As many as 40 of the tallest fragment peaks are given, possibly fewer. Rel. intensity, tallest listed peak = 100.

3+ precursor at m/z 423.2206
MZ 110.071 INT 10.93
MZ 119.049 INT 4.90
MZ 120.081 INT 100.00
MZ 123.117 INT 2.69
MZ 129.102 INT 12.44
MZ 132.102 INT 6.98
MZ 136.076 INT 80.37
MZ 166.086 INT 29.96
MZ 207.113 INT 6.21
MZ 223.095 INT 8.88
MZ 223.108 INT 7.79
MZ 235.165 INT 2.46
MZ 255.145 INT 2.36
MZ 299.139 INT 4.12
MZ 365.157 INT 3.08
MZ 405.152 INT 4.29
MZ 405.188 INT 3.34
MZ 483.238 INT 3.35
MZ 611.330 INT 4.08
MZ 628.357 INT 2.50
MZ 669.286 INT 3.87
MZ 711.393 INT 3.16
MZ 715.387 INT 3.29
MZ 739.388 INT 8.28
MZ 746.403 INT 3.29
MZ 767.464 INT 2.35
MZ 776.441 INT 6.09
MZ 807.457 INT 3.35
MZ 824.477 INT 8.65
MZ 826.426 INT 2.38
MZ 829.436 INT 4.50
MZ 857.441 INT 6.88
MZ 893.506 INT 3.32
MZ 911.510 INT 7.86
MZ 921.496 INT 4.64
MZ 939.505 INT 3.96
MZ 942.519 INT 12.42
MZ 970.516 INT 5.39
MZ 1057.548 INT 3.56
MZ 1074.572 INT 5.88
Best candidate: YYRKQLSYF - 0.98
Precursor mass error: +0.2 ppm; Matched intensity: 62%; Bonds covered: 5 of 8; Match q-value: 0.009; Source protein: Tight junction protein 1 (TJP1, Q07157); Protein's organism: Homo sapiens; Neutral mass: 1266.640 Da; Order not shown by the fragments: Y1-R3, L6-S7
Ion assignments:
- immonium F, 120.081
- immonium Y, 136.076
- y1, 166.086
- a2, 299.139
- b3, 483.238
- b4, 611.330
- a5, 711.393
- b5, 739.388
- a7, 911.510
- b7-18, 921.496
- b7, 939.505

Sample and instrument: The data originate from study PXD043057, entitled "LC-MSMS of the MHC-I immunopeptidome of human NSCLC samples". Source organism: Homo sapiens. Sample conditions: material: lung tumor tissue; clinical group: non-small cell lung carcinoma; extract: MHC class I immunoprecipitation (W6/32), eluted peptides. Protease: none. For these measurements the instrument was orbitrap.